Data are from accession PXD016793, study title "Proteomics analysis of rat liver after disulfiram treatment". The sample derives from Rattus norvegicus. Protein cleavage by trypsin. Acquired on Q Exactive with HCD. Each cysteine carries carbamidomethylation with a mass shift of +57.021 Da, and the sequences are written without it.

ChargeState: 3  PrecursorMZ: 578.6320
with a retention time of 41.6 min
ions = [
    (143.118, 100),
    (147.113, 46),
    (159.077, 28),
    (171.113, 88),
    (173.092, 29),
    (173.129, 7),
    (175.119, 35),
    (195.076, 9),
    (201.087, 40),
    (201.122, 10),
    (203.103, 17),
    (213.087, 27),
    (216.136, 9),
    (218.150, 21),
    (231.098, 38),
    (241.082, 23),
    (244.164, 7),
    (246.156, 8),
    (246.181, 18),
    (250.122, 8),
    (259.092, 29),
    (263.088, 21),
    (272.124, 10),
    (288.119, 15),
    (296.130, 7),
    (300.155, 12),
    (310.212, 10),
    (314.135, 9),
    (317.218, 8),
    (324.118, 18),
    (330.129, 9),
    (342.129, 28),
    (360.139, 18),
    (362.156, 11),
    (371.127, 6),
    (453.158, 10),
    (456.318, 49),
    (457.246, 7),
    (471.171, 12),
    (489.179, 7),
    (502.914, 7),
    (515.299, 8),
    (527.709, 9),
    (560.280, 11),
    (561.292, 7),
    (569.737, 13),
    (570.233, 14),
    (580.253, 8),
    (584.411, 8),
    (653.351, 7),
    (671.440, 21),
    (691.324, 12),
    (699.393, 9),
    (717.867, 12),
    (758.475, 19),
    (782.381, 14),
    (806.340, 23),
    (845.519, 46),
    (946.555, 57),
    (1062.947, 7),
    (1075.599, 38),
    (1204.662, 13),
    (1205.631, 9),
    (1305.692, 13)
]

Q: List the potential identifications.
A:
#1 VAEETEETSSSKPLVK: 99%

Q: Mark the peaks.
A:
ion	m/z
a2	143.12
b2	171.11
y9	946.56
y4	456.32
y1	147.11
y8	845.52
internal AE	201.09
internal ET	231.10
y10	1075.60
internal EE	259.09
internal AE-CO	173.09
internal EET-H2O	342.13
internal ET-H2O	213.09
internal EE-H2O	241.08
y6	671.44
y7	758.48
y2	246.18
internal EET	360.14
internal ET-CO	203.10
y14(2+)	782.38
y12	1305.69
y13(2+)	717.87
b3	300.16
internal PLV	310.21
internal AEE	330.13
internal SK	216.14
y5	584.41
internal EETE	489.18
y12(2+)	653.35

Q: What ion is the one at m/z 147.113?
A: It is y1 at m/z 147.113: the last residue (K), charge 1+.

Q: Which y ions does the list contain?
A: y1, y2, y4, y5, y6, y7, y8, y9, y10, y12, y13 and y14.

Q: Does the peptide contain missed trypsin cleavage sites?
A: It has none.